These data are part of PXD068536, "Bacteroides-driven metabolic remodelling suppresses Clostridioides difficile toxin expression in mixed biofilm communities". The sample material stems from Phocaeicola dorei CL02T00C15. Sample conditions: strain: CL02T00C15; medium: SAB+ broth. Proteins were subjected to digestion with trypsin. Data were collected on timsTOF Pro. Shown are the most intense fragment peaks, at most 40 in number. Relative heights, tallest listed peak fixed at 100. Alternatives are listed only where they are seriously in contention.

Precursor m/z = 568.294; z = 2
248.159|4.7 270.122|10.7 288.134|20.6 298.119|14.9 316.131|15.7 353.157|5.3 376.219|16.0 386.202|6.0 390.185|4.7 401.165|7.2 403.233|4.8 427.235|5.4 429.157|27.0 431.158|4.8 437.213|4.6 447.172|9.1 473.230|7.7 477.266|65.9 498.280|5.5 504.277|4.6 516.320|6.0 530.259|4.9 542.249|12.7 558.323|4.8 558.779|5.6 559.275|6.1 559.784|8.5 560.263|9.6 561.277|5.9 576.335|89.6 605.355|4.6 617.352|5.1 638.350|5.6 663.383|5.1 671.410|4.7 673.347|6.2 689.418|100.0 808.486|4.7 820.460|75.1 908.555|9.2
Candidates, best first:
- EWMLVTAGTK 99%
Calculated monoisotopic mass: 1134.5743 Da | Bond coverage: 6 of 9 | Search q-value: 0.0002
Fragment matches: 248.159 = y2, 376.219 = y4, 477.266 = y5, 576.335 = y6, 689.418 = y7, 820.460 = y8, 316.131 = b2, 447.172 = b3, 558.323 = y6-H2O, 671.410 = y7-H2O, 298.119 = b2-H2O, 429.157 = b3-H2O, 542.249 = b4-H2O, 288.134 = a2, 559.784 = prec-NH3^2